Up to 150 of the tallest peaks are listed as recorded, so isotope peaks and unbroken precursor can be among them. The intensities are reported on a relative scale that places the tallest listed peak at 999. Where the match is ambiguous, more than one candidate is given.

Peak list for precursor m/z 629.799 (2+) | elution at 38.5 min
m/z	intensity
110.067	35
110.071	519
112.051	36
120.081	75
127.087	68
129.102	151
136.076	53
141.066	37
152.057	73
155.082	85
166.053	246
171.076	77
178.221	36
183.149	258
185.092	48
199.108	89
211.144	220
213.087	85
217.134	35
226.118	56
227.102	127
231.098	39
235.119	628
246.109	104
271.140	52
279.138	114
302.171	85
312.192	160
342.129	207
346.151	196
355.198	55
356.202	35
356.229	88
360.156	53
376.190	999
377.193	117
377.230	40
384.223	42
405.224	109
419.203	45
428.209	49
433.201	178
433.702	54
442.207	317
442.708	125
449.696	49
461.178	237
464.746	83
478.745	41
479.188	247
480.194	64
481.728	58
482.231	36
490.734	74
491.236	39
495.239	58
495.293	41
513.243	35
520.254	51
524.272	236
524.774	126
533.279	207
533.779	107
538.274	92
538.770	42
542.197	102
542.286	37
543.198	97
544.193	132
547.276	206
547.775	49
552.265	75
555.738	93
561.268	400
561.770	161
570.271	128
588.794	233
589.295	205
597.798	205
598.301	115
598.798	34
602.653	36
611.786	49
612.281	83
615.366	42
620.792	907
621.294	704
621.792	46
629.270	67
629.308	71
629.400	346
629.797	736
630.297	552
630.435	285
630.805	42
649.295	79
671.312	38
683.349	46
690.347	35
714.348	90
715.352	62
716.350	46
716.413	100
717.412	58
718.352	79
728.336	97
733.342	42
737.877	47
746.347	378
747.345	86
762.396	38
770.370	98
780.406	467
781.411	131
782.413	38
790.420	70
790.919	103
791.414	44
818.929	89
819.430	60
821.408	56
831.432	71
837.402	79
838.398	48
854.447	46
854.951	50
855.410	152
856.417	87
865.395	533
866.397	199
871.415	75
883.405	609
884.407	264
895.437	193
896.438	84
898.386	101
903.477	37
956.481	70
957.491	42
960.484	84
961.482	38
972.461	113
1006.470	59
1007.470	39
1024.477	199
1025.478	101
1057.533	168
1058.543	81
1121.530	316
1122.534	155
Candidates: {"HPEDPIGHPIM[Oxidation]": "secure"}
Modified residues: oxidation on M11
Monoisotopic mass: 1257.5812 Da
Intensity explained: 72%
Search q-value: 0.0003
Source protein: Aldehyde oxidase (AOX1, Q06278)
Position in protein: 575-585
Organism: Homo sapiens
Neutral mass: 1257.583 Da
What each peak is:
| m/z | ion |
|---|---|
| 110.071 | imm H |
| 166.053 | y1 |
| 183.149 | int. PI-28 |
| 185.092 | int. DP-28 |
| 199.108 | int. PE-28 |
| 211.144 | int. PI |
| 213.087 | int. DP |
| 227.102 | int. PE |
| 235.119 | b2 |
| 279.138 | y2 |
| 312.192 | y3-64 |
| 342.129 | int. PED |
| 346.151 | b3-18 |
| 376.190 | y3 |
| 377.193 | y3 isotope |
| 405.224 | int. PIGH |
| 433.201 | b8-18(2+) |
| 433.702 | b8-18(2+) isotope |
| 442.207 | b8(2+) |
| 442.708 | b8(2+) isotope |
| 461.178 | b4-18 |
| 479.188 | b4 |
| 480.194 | b4 isotope |
| 481.728 | b9-18(2+) |
| 482.231 | b9-18(2+) isotope |
| 490.734 | b9(2+) |
| 491.236 | b9(2+) isotope |
| 495.239 | y4-18 |
| 538.274 | b10-18(2+) |
| 547.276 | b10(2+) |
| 547.775 | b10(2+) isotope |
| 552.265 | y10-18(2+) |
| 561.268 | y10(2+) |
| 561.770 | y10(2+) isotope |
| 570.271 | y5 |
| 597.798 | parent-64(2+) |
| 598.301 | parent-64(2+) isotope |
| 598.798 | parent-64(2+) 2nd isotope |
| 615.366 | int. PIGHPI |
| 620.792 | parent-18(2+) |
| 621.294 | parent-18(2+) isotope |
| 621.792 | parent-18(2+) 2nd isotope |
| 629.797 | parent(2+) |
| 630.297 | parent(2+) isotope |
| 630.805 | parent(2+) 2nd isotope |
| 671.312 | b6-18 |
| 683.349 | y6 |
| 716.413 | y7-64 |
| 717.412 | y7-64 isotope |
| 718.352 | a7 |
| 728.336 | b7-18 |
| 746.347 | b7 |
| 747.345 | b7 isotope |
| 780.406 | y7 |
| 781.411 | y7 isotope |
| 782.413 | y7 2nd isotope |
| 831.432 | y8-64 |
| 855.410 | a8 |
| 856.417 | a8 isotope |
| 865.395 | b8-18 |
| 866.397 | b8-18 isotope |
| 883.405 | b8 |
| 884.407 | b8 isotope |
| 895.437 | y8 |
| 896.438 | y8 isotope |
| 960.484 | y9-64 |
| 961.482 | y9-64 isotope |
| 1006.470 | y9-18 |
| 1007.470 | y9-18 isotope |
| 1024.477 | y9 |
| 1025.478 | y9 isotope |
| 1057.533 | y10-64 |
| 1058.543 | y10-64 isotope |
| 1121.530 | y10 |
| 1122.534 | y10 isotope |

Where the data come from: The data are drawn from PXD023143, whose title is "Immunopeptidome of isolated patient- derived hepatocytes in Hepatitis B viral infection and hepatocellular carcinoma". The sample derives from Homo sapiens. The sample: extract: HLA-I bound peptides (immunoprecipitation). Undigested sample; no protease applied. The measurements used Orbitrap Fusion Lumos as the mass spectrometer and HCD for fragmentation.